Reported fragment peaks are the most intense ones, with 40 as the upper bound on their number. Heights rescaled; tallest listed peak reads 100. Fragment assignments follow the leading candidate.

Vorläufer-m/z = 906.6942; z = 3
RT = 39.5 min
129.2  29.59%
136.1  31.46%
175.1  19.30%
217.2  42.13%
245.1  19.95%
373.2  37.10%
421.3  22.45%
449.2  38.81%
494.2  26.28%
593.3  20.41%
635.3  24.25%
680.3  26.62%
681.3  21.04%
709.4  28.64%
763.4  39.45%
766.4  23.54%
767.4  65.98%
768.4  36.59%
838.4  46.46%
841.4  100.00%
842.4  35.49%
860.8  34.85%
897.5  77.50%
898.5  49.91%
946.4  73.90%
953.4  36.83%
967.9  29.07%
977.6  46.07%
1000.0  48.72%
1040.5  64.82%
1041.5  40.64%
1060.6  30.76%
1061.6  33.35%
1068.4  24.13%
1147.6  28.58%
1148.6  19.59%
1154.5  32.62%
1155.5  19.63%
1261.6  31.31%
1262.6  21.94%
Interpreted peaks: 129.2 [a1]; 136.1 [imm Y]; 175.1 [y1]; 373.2 [y3-H2O]; 421.3 [a3]; 449.2 [b3]; 494.2 [y4]; 593.3 [y5]; 680.3 [y6]; 709.4 [b5]; 766.4 [b6]; 767.4 [y7]; 768.4 [y7 13C]; 838.4 [y8]; 897.5 [b7]; 898.5 [b7 13C]; 953.4 [y9]; 1040.5 [y10]; 1041.5 [y10 13C]; 1060.6 [b8]; 1147.6 [b9]; 1148.6 [b9 13C]; 1154.5 [y11]; 1155.5 [y11 13C]
Best hit: RYEPYGMYSDDDANSDASSVCSER with an M+1 precursor, probability 0.65; RYEPYGMYSDDDAN[Deamidated]SDASSVCSER, probability 0.20
The 1 Da shift has two readings: isotope or deamidation.
Source protein: CLIP-associating protein 1 (Clasp1, Q80TV8) | Organism: Mus musculus | Neutral mass: 2717.061 Da (M+1 peak)

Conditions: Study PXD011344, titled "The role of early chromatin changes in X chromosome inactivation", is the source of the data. organism=Mus musculus. Conditions of this sample: strain: TX1072 female embryonic stem cell line or derived clone; material: embryonic stem cell nuclear extract; extract: anti-FLAG immunoprecipitation, on-bead digest. The digest was prepared with trypsin. The fragmentation method was HCD, and the measurements were made on Orbitrap Fusion. Fragment m/z values are accurate only to about 0.5.